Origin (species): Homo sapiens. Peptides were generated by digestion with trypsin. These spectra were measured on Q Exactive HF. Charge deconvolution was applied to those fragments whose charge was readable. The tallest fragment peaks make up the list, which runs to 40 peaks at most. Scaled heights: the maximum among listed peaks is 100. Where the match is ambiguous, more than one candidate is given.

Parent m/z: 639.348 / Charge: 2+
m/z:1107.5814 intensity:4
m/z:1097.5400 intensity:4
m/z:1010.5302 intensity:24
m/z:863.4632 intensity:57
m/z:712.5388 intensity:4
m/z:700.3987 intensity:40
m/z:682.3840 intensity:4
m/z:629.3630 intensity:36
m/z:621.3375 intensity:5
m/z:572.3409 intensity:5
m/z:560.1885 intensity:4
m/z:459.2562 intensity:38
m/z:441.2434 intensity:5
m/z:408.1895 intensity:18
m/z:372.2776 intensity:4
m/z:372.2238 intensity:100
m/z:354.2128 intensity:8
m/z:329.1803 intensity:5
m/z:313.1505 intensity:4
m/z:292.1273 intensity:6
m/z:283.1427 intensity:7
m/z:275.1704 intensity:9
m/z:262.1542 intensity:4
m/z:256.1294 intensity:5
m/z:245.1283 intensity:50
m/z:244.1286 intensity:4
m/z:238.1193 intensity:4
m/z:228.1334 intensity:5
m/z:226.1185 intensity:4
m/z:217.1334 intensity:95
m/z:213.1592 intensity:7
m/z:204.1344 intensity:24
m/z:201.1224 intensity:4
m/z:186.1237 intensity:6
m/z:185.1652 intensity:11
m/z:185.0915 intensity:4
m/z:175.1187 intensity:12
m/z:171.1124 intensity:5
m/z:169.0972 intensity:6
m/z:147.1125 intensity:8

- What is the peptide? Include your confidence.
  GLPFYAGLSPAGK
Match confidence: 0.99

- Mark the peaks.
  147.1125 y1+, 169.0972 PA internal, 171.1124 b2+, 185.0915 SP internal, 186.1237 y2-H2O+, 201.1224 LS internal, 204.1344 y2+, 217.1334 PF-CO internal, 226.1185 PAG internal, 238.1193 SPA-H2O internal, 245.1283 PF internal, 256.1294 SPA internal, 275.1704 y3+, 292.1273 YAG internal, 313.1505 SPAG internal, 329.1803 AGLS internal, 354.2128 y4-H2O+, 372.2238 y4+, 408.1895 PFY internal, 441.2434 y5-H2O+, 459.2562 y5+, 572.3409 y6+, 629.3630 y7+, 682.3840 y8-H2O+, 700.3987 y8+, 863.4632 y9+, 1010.5302 y10+, 1107.5814 y11+

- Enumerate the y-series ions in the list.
  y1, y2, y3, y4, y5, y6, y7, y8, y9, y10 and y11.

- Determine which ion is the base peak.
  It is y4+ at m/z 372.2238: the last 4 residues (PAGK), charge 1+.

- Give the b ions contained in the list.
  b2.